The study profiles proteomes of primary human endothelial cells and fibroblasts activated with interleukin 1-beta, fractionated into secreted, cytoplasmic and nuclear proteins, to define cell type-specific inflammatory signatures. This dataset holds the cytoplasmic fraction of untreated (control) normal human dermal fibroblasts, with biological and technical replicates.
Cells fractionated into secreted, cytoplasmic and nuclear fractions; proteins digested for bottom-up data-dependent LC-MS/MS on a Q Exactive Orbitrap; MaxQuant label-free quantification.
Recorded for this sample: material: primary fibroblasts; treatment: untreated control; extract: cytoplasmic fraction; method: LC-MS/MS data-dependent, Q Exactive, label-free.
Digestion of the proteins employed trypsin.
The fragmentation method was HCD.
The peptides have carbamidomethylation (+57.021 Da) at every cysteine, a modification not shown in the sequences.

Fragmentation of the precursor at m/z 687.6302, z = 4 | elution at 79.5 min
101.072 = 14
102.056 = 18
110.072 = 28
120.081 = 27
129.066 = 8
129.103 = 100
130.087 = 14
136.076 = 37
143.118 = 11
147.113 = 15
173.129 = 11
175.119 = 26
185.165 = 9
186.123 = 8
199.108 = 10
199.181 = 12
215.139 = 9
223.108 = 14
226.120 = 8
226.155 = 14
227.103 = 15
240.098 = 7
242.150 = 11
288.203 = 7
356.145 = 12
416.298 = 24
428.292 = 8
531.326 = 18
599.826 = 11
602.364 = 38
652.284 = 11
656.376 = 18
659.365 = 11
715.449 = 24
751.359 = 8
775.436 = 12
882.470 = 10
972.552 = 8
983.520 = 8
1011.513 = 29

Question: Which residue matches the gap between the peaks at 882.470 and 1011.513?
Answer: Delta = 129.043; match: glutamate (E) (residue mass 129.043).

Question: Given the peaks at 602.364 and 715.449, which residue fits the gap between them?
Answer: The residue mass of leucine or isoleucine (L/I) is 113.084, which matches the gap of 113.085.

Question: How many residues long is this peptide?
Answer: Peptide length = 23 residues.

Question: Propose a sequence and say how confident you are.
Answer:
1. KRLEEPEEPKVLTPEEQLADKLR	99%

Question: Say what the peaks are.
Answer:
ion	m/z
y1	175.119
y2	288.203
y3	416.298
y4	531.326
y5	602.364
y6	715.449
y8	972.552
y10++	599.826
b5	656.376
b7	882.470
b8	1011.513
b13++	775.436
b11-H2O++	659.365
a8	983.520
int. EEP	356.145
imm Q	101.072
imm E	102.056